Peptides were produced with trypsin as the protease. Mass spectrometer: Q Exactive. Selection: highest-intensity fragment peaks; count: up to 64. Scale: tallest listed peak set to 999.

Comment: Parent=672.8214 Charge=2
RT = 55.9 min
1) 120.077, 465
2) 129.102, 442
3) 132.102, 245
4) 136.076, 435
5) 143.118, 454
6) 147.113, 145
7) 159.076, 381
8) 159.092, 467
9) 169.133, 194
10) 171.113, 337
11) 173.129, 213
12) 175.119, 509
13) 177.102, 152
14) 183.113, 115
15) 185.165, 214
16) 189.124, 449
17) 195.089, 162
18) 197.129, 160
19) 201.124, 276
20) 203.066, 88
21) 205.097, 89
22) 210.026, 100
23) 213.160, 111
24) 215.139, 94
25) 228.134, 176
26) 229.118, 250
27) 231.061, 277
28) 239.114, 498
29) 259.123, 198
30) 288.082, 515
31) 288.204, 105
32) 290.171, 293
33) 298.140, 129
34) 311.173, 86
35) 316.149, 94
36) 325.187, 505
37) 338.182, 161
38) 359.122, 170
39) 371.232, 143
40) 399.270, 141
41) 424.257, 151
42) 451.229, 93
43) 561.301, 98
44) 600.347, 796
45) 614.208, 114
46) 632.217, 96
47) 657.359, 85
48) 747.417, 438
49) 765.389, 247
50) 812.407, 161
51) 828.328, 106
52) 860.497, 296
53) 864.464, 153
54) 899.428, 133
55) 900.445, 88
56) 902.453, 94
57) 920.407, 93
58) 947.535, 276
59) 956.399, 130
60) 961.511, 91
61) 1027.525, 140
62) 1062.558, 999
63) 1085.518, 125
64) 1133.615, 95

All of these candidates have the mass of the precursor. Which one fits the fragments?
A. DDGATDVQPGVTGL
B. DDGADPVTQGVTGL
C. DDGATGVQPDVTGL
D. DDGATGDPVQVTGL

D, which is DDGATGDPVQVTGL. b and y ions matched: 7 for A, 7 for B, 7 for C and 9 for D.

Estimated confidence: 99%
Ion assignments: b3+ = 288.082, y2+ = 189.124, y2-H2O+ = 171.113, y3+ = 290.171, b2+ = 231.061, y1+ = 132.102, b4+ = 359.122, y4-H2O+ = 371.232, b10+ = 956.399, b7-H2O+ = 614.208, b9+ = 828.328, b7+ = 632.217, a2+ = 203.066